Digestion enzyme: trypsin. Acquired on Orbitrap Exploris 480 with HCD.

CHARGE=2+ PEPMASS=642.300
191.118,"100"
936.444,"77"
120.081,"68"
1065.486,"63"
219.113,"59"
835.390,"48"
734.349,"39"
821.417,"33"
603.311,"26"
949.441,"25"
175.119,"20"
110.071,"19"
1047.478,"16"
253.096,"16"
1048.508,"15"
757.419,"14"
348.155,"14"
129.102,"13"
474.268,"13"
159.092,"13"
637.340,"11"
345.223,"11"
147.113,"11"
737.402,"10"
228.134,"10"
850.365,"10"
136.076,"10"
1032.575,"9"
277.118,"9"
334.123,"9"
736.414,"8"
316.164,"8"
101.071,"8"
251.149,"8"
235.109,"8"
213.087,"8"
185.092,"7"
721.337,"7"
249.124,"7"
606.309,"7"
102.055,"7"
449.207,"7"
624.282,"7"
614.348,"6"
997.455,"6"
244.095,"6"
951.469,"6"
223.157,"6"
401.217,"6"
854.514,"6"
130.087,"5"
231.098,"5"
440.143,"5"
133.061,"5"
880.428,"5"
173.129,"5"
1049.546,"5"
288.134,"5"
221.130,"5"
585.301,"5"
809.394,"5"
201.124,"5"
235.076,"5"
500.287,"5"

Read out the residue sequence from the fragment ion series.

A neutral mass of 1282.585 Da follows from the precursor at m/z 642.300 with charge 2+.

Take water plus a proton (19.018) as the start and read the y series from the C-terminus:
y1 175.119: +156.101 = R
y3 345.223: +170.104 = a gap (could be A + V, or G + L/I, in either order)
y4 474.268: +129.045 = E
y5 603.311: +129.043 = E
y6 734.349: +131.038 = M
y7 835.390: +101.041 = T
y8 936.444: +101.054 = T
y9 1065.486: +129.042 = E
Step from the last y ion to MH+: 218.11 = a gap (could be A + F, in either order)

Take a proton (1.007) as the start and read the b series from the N-terminus:
b2 219.113: +218.106 = a gap (could be A + F, in either order)
b3 348.155: +129.042 = E
b4 449.207: +101.052 = T

Together the steps give <gap 218.106>ETTMEE<gap 170.104>R, with each open stretch written as its mass.

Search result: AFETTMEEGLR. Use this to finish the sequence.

The gap of 218.106 is AF, calculated 218.106.
The gap of 170.104 is GL, calculated 170.106.
Peptide mass: 1282.586 Da (calculated).

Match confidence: 99%
What each peak is:
* 175.119 = y1
* 345.223 = y3
* 474.268 = y4
* 603.311 = y5
* 734.349 = y6
* 835.390 = y7
* 936.444 = y8
* 1065.486 = y9
* 219.113 = b2
* 348.155 = b3
* 449.207 = b4
* 585.301 = y5-H2O
* 1047.478 = y9-H2O
* 191.118 = a2
* 213.087 = ET-H2O internal
* 231.098 = ET internal
* 249.124 = FE-CO internal
* 277.118 = FE internal
* 102.055 = E immonium
* 120.081 = F immonium